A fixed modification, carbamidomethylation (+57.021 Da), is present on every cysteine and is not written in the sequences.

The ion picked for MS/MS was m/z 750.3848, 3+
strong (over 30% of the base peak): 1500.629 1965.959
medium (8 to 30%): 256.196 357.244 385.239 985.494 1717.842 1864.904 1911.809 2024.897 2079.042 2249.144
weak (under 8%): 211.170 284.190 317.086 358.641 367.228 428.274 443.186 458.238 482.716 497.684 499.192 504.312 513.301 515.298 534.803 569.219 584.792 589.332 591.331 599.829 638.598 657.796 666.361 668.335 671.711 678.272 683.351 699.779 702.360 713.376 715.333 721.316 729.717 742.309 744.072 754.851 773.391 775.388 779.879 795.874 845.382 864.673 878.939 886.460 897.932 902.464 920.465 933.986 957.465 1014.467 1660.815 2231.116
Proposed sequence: unknown
Observed mass: 2248.133 Da

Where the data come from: The peptides come from proteins digested with trypsin.